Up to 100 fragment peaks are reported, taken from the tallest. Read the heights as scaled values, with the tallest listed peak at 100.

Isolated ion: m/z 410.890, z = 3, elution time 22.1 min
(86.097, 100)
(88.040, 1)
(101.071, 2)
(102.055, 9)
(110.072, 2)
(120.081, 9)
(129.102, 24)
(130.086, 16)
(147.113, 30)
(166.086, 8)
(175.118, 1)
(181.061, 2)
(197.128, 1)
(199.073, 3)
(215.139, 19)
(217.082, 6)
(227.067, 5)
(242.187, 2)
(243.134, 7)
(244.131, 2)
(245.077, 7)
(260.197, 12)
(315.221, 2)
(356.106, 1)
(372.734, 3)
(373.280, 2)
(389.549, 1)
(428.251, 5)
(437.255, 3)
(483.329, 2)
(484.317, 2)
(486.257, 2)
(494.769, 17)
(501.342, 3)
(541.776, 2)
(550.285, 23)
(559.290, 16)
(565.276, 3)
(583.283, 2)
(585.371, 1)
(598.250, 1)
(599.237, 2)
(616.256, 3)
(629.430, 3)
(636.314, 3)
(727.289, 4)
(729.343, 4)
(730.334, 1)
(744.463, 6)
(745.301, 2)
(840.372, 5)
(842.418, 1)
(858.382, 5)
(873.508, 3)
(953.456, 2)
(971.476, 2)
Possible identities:
1) LEDEDKQILK (firm)
Modifications: none; Bonds covered: 9 of 9; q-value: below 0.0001; Protein match: FeS assembly ATPase SufC (Pden_3966, A1B938); Organism: Paracoccus denitrificans; Measured neutral mass: 1229.648 Da; Order not fixed by the main ion series: none
Assignments: imm. L/I at 86.097 | imm. D at 88.040 | imm. Q at 101.071 | imm. E at 102.055 | y1-H2O at 129.102 | y1-NH3 at 130.086 | y1 at 147.113 | a2 at 215.139 | internal ED-CO at 217.082 | internal ED-H2O at 227.067 | y2-H2O at 242.187 | b2 at 243.134 | internal DK at 244.131 | internal ED at 245.077 | y2 at 260.197 | y5++ at 315.221 | y6++ at 372.734 | y3 at 373.280 | y7-H2O++ at 428.251 | y7++ at 437.255 | y4-H2O at 483.329 | y4-NH3 at 484.317 | y8-NH3++ at 486.257 | y8++ at 494.769 | y4 at 501.342 | y9-H2O++ at 550.285 | y9++ at 559.290 | y5 at 629.430 | b6 at 730.334 | y6 at 744.463 | b7-H2O at 840.372 | b7 at 858.382 | y7 at 873.508 | b8-H2O at 953.456 | b8 at 971.476

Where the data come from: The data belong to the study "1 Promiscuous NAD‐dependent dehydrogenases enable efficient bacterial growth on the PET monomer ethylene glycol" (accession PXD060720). The sample derives from Paracoccus denitrificans SD1. Experimental condition: material: cells. Proteins were subjected to digestion with trypsin. These are HCD spectra acquired on Orbitrap Exploris 480.